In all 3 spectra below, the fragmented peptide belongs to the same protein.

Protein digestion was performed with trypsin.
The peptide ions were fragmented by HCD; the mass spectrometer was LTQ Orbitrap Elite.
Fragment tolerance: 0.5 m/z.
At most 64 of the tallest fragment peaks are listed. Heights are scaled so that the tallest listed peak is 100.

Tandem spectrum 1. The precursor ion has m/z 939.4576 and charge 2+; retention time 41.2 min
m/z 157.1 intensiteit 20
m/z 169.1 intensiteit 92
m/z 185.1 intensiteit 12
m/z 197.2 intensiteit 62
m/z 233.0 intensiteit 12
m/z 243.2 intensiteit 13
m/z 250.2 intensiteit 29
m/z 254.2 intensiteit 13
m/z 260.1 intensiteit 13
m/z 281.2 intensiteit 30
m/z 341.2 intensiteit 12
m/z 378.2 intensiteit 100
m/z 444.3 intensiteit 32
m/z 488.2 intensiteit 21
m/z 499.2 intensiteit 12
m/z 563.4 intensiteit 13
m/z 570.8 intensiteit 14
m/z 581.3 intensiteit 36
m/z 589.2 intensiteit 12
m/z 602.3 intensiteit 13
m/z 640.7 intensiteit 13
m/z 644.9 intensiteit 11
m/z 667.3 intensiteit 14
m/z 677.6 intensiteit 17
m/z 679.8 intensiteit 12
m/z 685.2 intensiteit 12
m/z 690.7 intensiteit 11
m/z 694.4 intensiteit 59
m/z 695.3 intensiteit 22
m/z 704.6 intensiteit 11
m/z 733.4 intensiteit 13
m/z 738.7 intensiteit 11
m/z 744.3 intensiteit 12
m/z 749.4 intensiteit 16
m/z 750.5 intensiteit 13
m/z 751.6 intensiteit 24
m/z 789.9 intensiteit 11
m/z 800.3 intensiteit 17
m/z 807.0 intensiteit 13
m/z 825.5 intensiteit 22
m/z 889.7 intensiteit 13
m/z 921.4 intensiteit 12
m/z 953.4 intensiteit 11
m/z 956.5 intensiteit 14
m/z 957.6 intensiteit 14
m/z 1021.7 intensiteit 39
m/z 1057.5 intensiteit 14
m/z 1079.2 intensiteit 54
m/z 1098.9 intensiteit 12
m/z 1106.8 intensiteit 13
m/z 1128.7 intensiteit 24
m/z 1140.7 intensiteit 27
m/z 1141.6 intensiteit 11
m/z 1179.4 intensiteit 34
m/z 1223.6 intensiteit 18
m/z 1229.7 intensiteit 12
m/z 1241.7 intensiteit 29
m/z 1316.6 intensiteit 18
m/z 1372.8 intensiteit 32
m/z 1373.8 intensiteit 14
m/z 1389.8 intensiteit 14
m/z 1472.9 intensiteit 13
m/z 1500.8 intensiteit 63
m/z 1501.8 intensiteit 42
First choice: AISATHIGPYETMQPVY - 99%
Annotation: 157.1 [a2+], 185.1 [b2+], 254.2 [b3-H2O+], 281.2 [y2+], 378.2 [y3+], 444.3 [b5+], 488.2 [y4-H2O+], 563.4 [b6-H2O+], 581.3 [b6+], 694.4 [b7+], 695.3 [b7+ iso1], 733.4 [b8-H2O+], 751.6 [b8+], 1140.7 [b11+], 1141.6 [b11+ iso1], 1223.6 [b12-H2O+], 1241.7 [b12+], 1372.8 [b13+], 1373.8 [b13+ iso1], 1500.8 [b14+], 1501.8 [b14+ iso1]

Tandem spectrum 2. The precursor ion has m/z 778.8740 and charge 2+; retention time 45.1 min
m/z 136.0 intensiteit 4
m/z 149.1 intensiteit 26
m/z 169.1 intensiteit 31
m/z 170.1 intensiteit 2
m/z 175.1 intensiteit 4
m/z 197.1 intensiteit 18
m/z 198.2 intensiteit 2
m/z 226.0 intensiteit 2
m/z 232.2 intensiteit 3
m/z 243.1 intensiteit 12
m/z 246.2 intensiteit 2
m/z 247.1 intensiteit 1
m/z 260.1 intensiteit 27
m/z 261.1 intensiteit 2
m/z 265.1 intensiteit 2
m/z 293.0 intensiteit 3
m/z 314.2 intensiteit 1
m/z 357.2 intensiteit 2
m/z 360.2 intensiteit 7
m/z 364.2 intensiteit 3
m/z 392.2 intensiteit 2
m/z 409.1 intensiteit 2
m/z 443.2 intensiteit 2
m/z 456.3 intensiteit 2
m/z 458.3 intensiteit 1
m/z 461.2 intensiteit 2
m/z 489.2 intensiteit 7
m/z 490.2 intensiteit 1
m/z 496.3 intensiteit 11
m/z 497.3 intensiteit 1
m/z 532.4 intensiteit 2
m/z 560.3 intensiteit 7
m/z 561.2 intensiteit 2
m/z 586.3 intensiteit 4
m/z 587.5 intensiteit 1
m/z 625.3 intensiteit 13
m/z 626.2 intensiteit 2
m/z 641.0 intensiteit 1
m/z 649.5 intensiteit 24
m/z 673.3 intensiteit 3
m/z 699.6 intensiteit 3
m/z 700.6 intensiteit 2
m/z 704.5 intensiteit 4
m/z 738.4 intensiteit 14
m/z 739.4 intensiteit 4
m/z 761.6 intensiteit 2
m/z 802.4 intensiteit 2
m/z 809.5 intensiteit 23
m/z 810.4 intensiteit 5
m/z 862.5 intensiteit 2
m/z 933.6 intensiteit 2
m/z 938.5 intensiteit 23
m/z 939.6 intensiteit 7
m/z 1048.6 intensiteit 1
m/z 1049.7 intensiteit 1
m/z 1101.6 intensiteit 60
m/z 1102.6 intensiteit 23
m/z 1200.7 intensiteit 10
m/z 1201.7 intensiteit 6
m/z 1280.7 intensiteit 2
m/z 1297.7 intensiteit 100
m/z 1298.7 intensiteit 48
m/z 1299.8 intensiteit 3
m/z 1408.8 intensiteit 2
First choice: MQPVYEAIESYAR - 99%
Annotation: 136.0 [imm. Y], 175.1 [y1+], 232.2 [a2+], 243.1 [b2-NH3+], 246.2 [y2+], 260.1 [b2+], 357.2 [b3+], 409.1 [y3+], 456.3 [b4+], 496.3 [y4+], 497.3 [y4+ iso1], 625.3 [y5+], 626.2 [y5+ iso1], 649.5 [y11++], 704.5 [y12-H2O++], 738.4 [y6+], 739.4 [y6+ iso1], 809.5 [y7+], 810.4 [y7+ iso1], 938.5 [y8+], 939.6 [y8+ iso1], 1101.6 [y9+], 1102.6 [y9+ iso1], 1200.7 [y10+], 1201.7 [y10+ iso1], 1297.7 [y11+], 1298.7 [y11+ iso1]

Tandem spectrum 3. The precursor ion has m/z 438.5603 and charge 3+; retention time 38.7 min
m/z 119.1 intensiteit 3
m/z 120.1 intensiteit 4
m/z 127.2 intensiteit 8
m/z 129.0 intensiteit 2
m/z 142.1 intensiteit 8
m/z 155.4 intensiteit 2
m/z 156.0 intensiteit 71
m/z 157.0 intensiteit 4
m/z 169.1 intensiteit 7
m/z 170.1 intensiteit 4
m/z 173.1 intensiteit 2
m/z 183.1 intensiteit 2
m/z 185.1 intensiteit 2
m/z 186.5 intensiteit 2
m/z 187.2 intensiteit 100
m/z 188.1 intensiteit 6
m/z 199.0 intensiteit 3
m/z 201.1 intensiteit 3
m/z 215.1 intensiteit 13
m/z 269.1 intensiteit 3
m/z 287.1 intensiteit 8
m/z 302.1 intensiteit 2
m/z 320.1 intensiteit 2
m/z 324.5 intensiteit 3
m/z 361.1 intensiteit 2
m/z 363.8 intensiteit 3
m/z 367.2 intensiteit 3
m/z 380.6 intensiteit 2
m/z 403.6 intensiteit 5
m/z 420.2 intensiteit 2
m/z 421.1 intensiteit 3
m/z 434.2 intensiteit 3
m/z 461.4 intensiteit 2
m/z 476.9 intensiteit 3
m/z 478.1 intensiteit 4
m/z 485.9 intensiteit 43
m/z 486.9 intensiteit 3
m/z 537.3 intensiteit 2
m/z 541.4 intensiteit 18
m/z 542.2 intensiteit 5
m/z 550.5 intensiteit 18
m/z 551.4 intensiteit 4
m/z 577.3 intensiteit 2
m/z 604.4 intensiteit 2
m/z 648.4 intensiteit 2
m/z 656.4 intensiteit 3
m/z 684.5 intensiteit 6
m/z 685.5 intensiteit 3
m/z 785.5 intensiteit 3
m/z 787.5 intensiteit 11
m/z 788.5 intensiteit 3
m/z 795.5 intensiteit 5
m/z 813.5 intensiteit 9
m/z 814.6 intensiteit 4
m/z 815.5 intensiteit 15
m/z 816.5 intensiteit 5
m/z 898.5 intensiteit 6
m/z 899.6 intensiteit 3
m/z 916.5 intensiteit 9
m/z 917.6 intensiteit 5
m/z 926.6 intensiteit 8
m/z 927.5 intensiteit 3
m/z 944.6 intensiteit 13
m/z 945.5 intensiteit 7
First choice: DVEPIRVAFMH - 99%
Annotation: 120.1 [imm. F], 156.0 [y1+], 187.2 [a2+], 215.1 [b2+], 287.1 [y2+], 434.2 [y3+], 485.9 [y8++], 541.4 [y9-H2O++], 550.5 [y9++], 604.4 [y5+]

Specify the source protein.
Transcription activator effector binding (Ccel_3263, B8I0Z6, Ruminiclostridium cellulolyticum).

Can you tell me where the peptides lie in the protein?
DVEPIRVAFMH (9-19), AISATHIGPYETMQPVY (87-103), MQPVYEAIESYAR (99-111).

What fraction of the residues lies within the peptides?
36/151 residues (24%).